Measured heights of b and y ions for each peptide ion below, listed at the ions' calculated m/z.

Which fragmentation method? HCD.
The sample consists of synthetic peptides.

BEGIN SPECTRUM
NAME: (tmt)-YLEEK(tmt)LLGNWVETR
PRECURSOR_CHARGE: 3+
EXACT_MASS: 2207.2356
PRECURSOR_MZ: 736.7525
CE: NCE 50
m/z, Relative, Ion
175.119, 95, y1
276.167, 100, y2
393.234, 90, b1
405.209, 9, y3
504.278, 10, y4
506.318, 39, b2
544.298, 2, y9++
561.334, 36, b5++
617.876, 22, b6++
635.360, 48, b3
674.418, 9, b7++
690.357, 7, y5
702.929, 7, b8++
759.950, 10, b9++
764.403, 39, b4
804.400, 5, y6
861.421, 12, y7
974.505, 12, y8
1087.589, 6, y9
END SPECTRUM

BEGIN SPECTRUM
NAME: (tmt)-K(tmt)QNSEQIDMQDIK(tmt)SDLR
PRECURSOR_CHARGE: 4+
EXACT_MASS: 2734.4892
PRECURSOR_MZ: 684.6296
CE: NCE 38
m/z, Relative, Ion
175.119, 36, y1
288.203, 100, y2
294.218, 6, b1++
358.247, 3, b2++
415.268, 7, b3++
458.784, 6, b4++
480.806, 15, y6++
490.262, 2, y4
523.306, 17, b5++
538.319, 2, y7++
587.335, 27, b6++
587.428, 4, b1
643.877, 6, b7++
667.869, 15, y9++
701.391, 33, b8++
725.382, 3, y10++
749.419, 3, b13+++
766.911, 4, b9++
816.772, 23, b15+++
830.940, 3, b10++
845.953, 2, y12++
854.466, 5, b16+++
888.454, 7, b11++
1045.604, 3, b5
END SPECTRUM

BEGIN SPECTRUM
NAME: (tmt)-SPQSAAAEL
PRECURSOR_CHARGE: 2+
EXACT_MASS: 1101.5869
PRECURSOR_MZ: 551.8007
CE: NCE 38
m/z, Relative, Ion
132.102, 24, y1
261.145, 5, y2
317.202, 32, b1
414.255, 3, b2
542.314, 40, b3
629.346, 63, b4
700.383, 97, b5
771.420, 100, b6
842.457, 41, b7
971.500, 8, b8
END SPECTRUM